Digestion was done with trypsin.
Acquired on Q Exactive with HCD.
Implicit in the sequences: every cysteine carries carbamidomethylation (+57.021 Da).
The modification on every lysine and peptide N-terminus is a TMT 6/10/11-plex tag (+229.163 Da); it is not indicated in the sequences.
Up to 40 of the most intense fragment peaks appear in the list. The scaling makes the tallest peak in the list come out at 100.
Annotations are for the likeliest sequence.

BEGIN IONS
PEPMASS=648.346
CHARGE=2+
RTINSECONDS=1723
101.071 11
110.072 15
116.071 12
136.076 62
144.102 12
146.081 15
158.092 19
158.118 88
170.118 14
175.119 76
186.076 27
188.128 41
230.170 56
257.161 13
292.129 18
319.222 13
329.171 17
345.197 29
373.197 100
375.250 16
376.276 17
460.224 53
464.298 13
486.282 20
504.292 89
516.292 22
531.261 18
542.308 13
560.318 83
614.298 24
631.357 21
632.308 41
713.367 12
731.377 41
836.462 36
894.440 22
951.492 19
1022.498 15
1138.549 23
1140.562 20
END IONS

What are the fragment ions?
* 101.071 = Imm-Q
* 136.076 = Imm-Y
* 158.092 = y1-NH3
* 175.119 = y1
* 230.170 = tag ion
* 257.161 = y2-NH3
* 345.197 = b1
* 460.224 = b2
* 531.261 = b3
* 614.298 = b4-H2O
* 632.308 = b4
* 713.367 = b5-H2O
* 731.377 = b5
* 836.462 = y7
* 894.440 = b6
* 951.492 = y8
* 1022.498 = b7

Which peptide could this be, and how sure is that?
- DDATVYQVR (99%)

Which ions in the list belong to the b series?
b1, b2, b3, b4, b5, b6 and b7.

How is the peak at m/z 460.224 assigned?
That's b2 at m/z 460.224, in other words the first 2 residues (DD), charge 1+.

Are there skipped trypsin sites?
The peptide contains none.